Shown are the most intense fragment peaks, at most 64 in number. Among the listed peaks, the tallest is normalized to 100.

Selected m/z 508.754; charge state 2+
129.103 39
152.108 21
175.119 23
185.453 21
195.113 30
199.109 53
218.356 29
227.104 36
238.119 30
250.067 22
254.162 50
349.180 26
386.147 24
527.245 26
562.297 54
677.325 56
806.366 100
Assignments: 175.119 -> y1, 349.180 -> y3, 562.297 -> y5, 677.325 -> y6, 806.366 -> y7, 199.109 -> internal-PE-CO, 227.104 -> internal-PE
Hits:
#1 LPEDNVSSR | very strong
Calculated monoisotopic mass: 1015.4934 Da
Explained intensity: 54%
Bonds covered: 5 of 8
Order not shown by the fragments: L1-P2, N5-V6

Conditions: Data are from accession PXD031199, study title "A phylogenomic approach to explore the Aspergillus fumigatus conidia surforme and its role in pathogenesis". Sample conditions: material: conidial surface peptides (trypsin shaving); medium: potato dextrose agar. Digest: trypsin. The experiment used Q Exactive HF as its mass spectrometer.